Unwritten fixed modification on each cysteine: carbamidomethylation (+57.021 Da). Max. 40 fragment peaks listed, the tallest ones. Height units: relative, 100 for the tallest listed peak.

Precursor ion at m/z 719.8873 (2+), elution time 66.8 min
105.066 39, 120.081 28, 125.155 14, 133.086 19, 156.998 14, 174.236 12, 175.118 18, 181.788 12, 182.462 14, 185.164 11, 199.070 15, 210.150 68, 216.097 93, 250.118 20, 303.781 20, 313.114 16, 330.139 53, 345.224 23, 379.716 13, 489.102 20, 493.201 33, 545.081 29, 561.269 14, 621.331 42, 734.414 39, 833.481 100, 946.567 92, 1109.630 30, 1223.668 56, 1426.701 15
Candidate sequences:
1. SQNYIVLFEGIR	99%
Modifications: none; Molecular formula: C66H103N17O19; Calculated monoisotopic mass: 1437.7616 Da; Bond coverage: 8 of 11; Residues whose order the peaks leave open: S1-Q2, F8-E9, G10-I11
What each peak is:
105.066 39 (?), 120.081 28 (immonium F), 125.155 14 (?), 133.086 19 (?), 156.998 14 (?), 174.236 12 (?), 175.118 18 (y1), 181.788 12 (?), 182.462 14 (?), 185.164 11 (?), 199.070 15 (b2-NH3), 210.150 68 (?), 216.097 93 (b2), 250.118 20 (?), 303.781 20 (?), 313.114 16 (b3-NH3), 330.139 53 (b3), 345.224 23 (y3), 379.716 13 (?), 489.102 20 (?), 493.201 33 (b4), 545.081 29 (?), 561.269 14 (?), 621.331 42 (y5), 734.414 39 (y6), 833.481 100 (y7), 946.567 92 (y8), 1109.630 30 (y9), 1223.668 56 (y10), 1426.701 15 (?)

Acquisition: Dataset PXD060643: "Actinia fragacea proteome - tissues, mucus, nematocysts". Source organism: Actinia fragacea. Digestion protease: trypsin. These are HCD spectra acquired on Q Exactive HF.